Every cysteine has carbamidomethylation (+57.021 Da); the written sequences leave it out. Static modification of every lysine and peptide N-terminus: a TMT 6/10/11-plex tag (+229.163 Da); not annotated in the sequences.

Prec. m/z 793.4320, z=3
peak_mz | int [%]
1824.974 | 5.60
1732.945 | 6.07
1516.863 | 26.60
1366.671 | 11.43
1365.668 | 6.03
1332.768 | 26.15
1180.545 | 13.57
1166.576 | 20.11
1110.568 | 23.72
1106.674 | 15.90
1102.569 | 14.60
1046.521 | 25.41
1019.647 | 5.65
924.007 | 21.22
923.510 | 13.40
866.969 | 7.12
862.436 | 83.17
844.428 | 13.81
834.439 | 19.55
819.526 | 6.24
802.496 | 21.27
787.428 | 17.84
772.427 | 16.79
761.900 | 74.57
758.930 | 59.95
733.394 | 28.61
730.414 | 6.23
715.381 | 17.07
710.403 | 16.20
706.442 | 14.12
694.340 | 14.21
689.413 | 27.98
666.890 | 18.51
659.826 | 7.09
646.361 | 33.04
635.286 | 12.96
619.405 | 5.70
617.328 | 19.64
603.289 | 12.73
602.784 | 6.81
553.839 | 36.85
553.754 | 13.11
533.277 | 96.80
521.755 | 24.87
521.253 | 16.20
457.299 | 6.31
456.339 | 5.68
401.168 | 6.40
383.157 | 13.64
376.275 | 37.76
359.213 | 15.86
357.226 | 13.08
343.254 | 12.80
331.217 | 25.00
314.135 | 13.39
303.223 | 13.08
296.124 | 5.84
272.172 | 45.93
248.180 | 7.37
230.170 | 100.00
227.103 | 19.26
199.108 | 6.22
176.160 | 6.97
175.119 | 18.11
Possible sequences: {"TSDISEPSPESSILSSRK": 0.99}
PTMs: only the fixed ones | Formula: C95[13C]8H174N24[15N]2O37 | Precursor error: -0.0 ppm | Explained intensity: 65% | Organism: Homo sapiens | Observed mass: 2377.274 Da | Order not shown by the fragments: S2-D3, P9-E10, S12-I13, S16-R17
Fragment ions: internal EP-CO = 199.108, internal EP = 227.103, cleaved tag = 230.170, internal SEP-H2O = 296.124, a1+ = 303.223, internal SEP = 314.135, b1+ = 331.217, y1+ = 376.275, internal SEPS = 401.168, b3+ = 533.277, y8++ = 553.839, y3+ = 619.405, b4+ = 646.361, y10++ = 666.890, y4-NH3+ = 689.413, y4+ = 706.442, y11++ = 710.403, b5-H2O+ = 715.381, b5+ = 733.394, y12++ = 758.930, precursor-H2O+++ = 787.428, y5-NH3+ = 802.496, y5+ = 819.526, a6+ = 834.439, b6-H2O+ = 844.428, b6+ = 862.436, y14++ = 866.969, y15++ = 923.510, y15++ 13C = 924.007, y7+ = 1019.647, b8+ = 1046.521, y8+ = 1106.674, y10+ = 1332.768, y12+ = 1516.863

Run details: Biological source: Homo sapiens. Conditions of this sample: material: lung tissue; clinical group: never-smoker lung adenocarcinoma without EGFR or ALK alteration; extract: tryptic peptides, high-pH reversed-phase fraction, global proteome; fraction: 9. Digested with trypsin. Spectra were recorded on Q Exactive using HCD fragmentation.